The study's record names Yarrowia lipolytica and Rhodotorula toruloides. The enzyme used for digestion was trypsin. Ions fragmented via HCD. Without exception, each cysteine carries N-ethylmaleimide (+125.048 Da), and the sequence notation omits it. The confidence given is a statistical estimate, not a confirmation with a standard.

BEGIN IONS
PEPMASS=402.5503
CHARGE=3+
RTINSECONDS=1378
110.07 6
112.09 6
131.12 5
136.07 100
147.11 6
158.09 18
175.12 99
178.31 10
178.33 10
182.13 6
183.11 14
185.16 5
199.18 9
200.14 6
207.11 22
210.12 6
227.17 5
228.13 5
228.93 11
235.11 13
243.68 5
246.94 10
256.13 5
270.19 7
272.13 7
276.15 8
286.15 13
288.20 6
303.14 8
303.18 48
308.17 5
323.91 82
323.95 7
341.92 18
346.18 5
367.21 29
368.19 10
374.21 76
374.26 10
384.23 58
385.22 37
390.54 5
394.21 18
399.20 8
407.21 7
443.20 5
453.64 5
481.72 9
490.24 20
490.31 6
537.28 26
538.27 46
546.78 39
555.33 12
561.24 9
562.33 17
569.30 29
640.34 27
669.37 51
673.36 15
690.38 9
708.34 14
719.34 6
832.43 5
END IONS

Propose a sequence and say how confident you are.
LLRN[Deamidated]GNYAQR
Match confidence: high, 98%

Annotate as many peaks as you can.
- Y immonium, 136.07
- y1, 175.12
- y3, 374.21
- b6, 669.37
- y2, 303.18
- y9-NH3++, 538.27
- y9++, 546.78
- internal LRN[Deamidated], 385.22
- y4, 537.28
- internal YA-CO, 207.11
- y8++, 490.24
- y1-NH3, 158.09
- y6, 708.34
- y2-NH3, 286.15
- internal YA, 235.11
- b5, 555.33
- a2, 199.18
- y8-NH3++, 481.72
- internal RN[Deamidated], 272.13
- internal LR, 270.19
- R-NH3 immonium, 112.09
- b2, 227.17
- b7, 832.43
- internal RN[Deamidated]GN, 443.20

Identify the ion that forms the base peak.
mz=136.07; ion=Y immonium; description=the immonium ion of tyrosine

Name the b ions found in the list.
b2, b5, b6 and b7.

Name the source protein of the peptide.
Histone H2A (RHTO0S_13e00122g, A0A061B9S1, Rhodotorula toruloides), residues 38 to 47 (not unique: other genes encoding it, 1).

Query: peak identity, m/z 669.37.
The peak at m/z 669.37 comes from b6, that is, the first 6 residues (LLRNGN), charge 1+.